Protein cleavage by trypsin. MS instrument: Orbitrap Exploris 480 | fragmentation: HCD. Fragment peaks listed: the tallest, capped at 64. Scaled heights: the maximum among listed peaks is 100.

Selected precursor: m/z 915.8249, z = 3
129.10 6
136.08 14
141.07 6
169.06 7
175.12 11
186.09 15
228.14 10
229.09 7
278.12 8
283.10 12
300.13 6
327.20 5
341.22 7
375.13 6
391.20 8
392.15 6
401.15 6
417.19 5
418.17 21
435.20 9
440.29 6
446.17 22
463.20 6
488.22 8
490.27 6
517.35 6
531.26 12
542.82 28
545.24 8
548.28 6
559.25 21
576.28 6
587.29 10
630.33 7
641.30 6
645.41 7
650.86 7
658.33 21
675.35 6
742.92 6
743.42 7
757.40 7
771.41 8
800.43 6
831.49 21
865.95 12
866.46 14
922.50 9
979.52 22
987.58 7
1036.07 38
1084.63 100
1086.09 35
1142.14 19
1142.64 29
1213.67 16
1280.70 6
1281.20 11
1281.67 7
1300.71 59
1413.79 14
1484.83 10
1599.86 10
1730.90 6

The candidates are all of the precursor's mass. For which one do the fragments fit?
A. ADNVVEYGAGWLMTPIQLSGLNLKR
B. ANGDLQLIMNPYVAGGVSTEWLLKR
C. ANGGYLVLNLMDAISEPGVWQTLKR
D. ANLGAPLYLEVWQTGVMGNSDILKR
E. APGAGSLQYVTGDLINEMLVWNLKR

Answer: C, ANGGYLVLNLMDAISEPGVWQTLKR. For the b and y ions, the match counts are 1 for A, 3 for B, 26 for C, 4 for D and 1 for E.

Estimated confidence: 98%
Interpreted peaks: 175.12 = y1, 517.35 = y4, 645.41 = y5, 831.49 = y6, 987.58 = y8, 1084.63 = y9, 542.82 = y9^2, 1213.67 = y10, 1300.71 = y11, 650.86 = y11^2, 1413.79 = y12, 1484.83 = y13, 742.92 = y13^2, 1599.86 = y14, 800.43 = y14^2, 1730.90 = y15, 865.95 = y15^2, 922.50 = y16^2, 979.52 = y17^2, 1036.07 = y18^2, 1142.14 = y20^2, 1280.70 = y23^2, 186.09 = b2, 463.20 = b5, 576.28 = b6, 675.35 = b7, 169.06 = b2-NH3, 283.10 = b4-NH3, 446.17 = b5-NH3, 559.25 = b6-NH3, 658.33 = b7-NH3, 771.41 = b8-NH3, 435.20 = a5, 548.28 = a6, 228.14 = internal LN, 229.09 = internal NGG, 278.12 = internal GGY, 327.20 = internal VLN, 341.22 = internal LNL, 391.20 = internal GGYL, 440.29 = internal LVLN, 136.08 = immonium Y, 743.42 = y13^2 13C, 866.46 = y15^2 13C, 1142.64 = y20^2 13C, 1281.20 = y23^2 13C